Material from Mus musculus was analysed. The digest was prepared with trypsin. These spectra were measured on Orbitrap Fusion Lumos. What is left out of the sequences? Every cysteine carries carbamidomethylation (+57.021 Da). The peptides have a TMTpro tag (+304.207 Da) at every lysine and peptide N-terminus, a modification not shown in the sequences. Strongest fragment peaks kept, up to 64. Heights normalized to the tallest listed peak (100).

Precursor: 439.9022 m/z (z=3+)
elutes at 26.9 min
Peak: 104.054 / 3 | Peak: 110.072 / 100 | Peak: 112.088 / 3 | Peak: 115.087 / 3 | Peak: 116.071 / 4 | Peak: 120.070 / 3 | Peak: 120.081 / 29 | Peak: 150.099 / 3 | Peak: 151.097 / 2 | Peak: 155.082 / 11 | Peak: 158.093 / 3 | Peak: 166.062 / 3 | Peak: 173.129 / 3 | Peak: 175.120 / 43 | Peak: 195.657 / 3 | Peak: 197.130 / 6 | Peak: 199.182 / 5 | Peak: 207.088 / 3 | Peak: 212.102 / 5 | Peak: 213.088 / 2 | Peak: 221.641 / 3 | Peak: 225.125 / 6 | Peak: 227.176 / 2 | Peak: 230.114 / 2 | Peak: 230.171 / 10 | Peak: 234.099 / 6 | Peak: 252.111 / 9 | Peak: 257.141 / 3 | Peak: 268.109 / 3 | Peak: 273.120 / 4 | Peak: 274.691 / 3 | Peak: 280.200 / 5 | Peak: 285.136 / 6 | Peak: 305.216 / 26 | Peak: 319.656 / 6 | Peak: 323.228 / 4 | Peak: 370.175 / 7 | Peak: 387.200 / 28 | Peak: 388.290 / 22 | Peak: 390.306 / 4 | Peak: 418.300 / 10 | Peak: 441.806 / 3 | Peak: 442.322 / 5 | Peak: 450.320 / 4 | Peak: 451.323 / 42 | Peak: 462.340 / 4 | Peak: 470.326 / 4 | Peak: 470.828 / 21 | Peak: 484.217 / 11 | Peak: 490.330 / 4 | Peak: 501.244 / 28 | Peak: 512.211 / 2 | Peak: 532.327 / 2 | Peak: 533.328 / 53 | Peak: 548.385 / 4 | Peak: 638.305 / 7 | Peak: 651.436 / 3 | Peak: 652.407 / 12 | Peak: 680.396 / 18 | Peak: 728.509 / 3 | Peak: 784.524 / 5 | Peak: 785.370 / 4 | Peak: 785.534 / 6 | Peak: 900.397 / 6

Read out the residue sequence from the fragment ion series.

Precursor record: m/z 439.9022 | charge 3+ | neutral mass 1316.685 Da.

Here is the y series, read from the C-terminus and starting from water plus a proton (19.018):
y1 175.120: +156.102 = R
y3 387.200: +212.080 = a gap that may be D + P (this step gives no order)
y4 501.244: +114.044 = N
y5 638.305: +137.061 = H
y6 785.370: +147.065 = F
y7 900.397: +115.027 = D
Delta (MH+ - last y): 417.30 = L/I with the terminal +304.21

b-ion series, N-terminus onward, starting at 1.007 (a proton):
b1 418.300: +417.293 = L/I with the terminal +304.21
b2 533.328: +115.028 = D
b3 680.396: +147.068 = F

Sequence with mass gaps: LDFHN[212.080 Da]R. Read L as L or I.

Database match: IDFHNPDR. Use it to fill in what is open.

212.080: PD, 212.080 by calculation
Peptide mass: 1316.680 Da (calculated).

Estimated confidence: confident
Peak assignments: y1 +R (175.120), y3 +PD (387.200), y4 +N (501.244), y5 +H (638.305), y5²⁺ (319.656), y6 +F (785.370), y7 +D (900.397), b1 +I (418.300), b2 +D (533.328), b3 +F (680.396), y1-NH3 (158.093), y2-NH3 (273.120), y3-NH3 (370.175), y4-NH3 (484.217), a1 (390.306), a3 (652.407), PD internal (213.088), HN internal (252.111), FH-CO internal (257.141), FH internal (285.136), immonium H (110.072), immonium R-NH3 (112.088), immonium F (120.081), intact tag (305.216)